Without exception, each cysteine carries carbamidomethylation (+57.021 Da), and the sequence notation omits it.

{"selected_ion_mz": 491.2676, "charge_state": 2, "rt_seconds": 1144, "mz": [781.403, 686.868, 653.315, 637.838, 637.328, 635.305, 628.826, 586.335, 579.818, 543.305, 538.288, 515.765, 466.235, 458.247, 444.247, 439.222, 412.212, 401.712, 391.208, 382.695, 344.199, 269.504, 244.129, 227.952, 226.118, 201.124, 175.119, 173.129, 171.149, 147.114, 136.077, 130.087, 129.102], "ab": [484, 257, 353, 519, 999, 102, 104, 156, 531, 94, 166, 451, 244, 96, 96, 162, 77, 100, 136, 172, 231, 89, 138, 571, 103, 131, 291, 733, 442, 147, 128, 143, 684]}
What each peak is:
* 147.11 = y1
* 439.22 = y3
* 538.29 = y4
* 653.32 = y5
* 781.40 = y6
* 391.21 = y6²⁺
* 201.12 = b2
* 444.25 = b4
* 543.31 = b5
* 129.10 = y1-H2O
* 130.09 = y1-NH3
* 635.31 = y5-H2O
* 382.70 = y6-NH3²⁺
* 173.13 = a2
* 136.08 = imm. Y
Possible sequences:
1) SLKDVYEK: 98%
Mods: none; Molecular formula: C44H72N10O15; Calculated mass: 980.5179 Da; Explained intensity: 41%; Bond coverage: 5 of 7; Organism: Mus musculus; Precursor neutral mass: 980.521 Da

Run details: Species in the dataset: Mus musculus and Heterocephalus glaber. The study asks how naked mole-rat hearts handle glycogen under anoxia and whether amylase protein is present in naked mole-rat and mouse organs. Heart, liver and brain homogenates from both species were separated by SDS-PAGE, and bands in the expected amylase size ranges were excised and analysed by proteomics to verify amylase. Recorded for this sample: extract: in-gel tryptic digest. The sample was digested using trypsin. Spectra from Orbitrap Exploris 480, fragmentation method HCD.